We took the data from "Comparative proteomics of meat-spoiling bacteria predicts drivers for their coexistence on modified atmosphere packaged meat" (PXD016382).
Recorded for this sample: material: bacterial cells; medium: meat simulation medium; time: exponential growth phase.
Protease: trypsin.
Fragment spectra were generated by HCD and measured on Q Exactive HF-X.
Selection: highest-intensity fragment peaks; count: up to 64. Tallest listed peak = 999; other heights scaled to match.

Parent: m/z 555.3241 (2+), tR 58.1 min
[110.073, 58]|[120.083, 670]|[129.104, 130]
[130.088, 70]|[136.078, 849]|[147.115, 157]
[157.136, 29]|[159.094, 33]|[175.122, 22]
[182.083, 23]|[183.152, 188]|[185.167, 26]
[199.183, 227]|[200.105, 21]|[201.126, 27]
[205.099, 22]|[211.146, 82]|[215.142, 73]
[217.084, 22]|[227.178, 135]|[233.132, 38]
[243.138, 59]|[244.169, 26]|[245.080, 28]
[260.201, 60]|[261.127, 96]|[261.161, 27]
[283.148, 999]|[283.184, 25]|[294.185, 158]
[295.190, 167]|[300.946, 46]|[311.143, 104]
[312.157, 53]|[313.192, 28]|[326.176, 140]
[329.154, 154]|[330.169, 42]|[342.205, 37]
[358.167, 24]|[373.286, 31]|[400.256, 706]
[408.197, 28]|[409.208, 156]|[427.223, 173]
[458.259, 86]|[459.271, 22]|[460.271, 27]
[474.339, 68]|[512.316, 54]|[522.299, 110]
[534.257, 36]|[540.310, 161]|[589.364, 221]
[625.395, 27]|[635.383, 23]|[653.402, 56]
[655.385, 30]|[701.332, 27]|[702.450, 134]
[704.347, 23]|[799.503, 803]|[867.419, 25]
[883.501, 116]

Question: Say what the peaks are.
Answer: 120.083 [immonium F], 129.104 [y1-18], 130.088 [y1-17], 136.078 [immonium Y], 147.115 [y1], 183.152 [int. PI-28], 199.183 [int. IL-28], 211.146 [int. PI], 215.142 [int. TI], 217.084 [int. DT], 227.178 [int. IL], 260.201 [y2], 283.148 [a2], 311.143 [b2], 312.157 [int. IDT-18], 326.176 [int. PID], 330.169 [int. IDT], 373.286 [y3], 400.256 [y7(2+)], 408.197 [b3], 427.223 [int. PIDT], 474.339 [y4], 540.310 [int. PIDTI], 589.364 [y5], 702.450 [y6], 799.503 [y7]

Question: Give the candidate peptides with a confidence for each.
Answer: YFPIDTILK, high

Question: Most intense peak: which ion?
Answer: That peak, m/z 283.148, is a2: the first 2 residues (YF), charge 1+, minus CO.